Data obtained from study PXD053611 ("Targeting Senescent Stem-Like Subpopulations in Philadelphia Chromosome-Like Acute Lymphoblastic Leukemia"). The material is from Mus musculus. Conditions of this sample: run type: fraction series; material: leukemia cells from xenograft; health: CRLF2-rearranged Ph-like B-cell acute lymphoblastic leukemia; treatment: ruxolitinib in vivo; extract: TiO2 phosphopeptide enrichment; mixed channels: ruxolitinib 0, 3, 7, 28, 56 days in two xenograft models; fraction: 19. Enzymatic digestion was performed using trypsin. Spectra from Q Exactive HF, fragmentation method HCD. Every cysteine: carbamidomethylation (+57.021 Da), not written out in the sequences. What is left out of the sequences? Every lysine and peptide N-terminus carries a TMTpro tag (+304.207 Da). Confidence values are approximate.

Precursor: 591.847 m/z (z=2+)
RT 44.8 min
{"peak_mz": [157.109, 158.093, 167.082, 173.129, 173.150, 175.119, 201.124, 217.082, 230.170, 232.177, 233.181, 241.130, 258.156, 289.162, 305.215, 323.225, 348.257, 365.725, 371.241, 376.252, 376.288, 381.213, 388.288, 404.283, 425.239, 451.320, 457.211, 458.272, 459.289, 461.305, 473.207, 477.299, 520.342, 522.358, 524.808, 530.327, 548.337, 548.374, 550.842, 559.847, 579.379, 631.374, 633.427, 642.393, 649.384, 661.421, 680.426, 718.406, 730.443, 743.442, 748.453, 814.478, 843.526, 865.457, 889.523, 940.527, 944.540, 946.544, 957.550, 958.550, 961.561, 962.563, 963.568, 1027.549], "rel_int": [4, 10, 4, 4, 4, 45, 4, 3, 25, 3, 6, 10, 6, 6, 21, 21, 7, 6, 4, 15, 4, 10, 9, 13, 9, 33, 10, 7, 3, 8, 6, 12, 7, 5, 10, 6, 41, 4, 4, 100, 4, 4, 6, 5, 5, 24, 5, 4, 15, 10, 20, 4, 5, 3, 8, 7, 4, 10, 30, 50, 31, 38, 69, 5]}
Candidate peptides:
  ATAISLM(ox)R: 99%
Modified residues: oxidation on M7 | Molecular formula: C44[13C]7H92N12[15N]2O15S | Share of listed intensity explained: 43%
Peak labels:
y1	175.12
b1	376.25
b2	477.30
b3	548.34
b4	661.42
b5	748.45
y1-H2O	157.11
y1-NH3	158.09
y2-CH4SO	258.16
y3-CH4SO	371.24
y4-CH4SO	458.27
y6-CH4SO	642.39
y7-CH4SO	743.44
b2-H2O	459.29
b3-H2O	530.33
b5-H2O	730.44
b6-H2O	843.53
a1	348.26
a3	520.34
a4	633.43
precursor-CH4SO(2+)	559.85
intact tag	305.22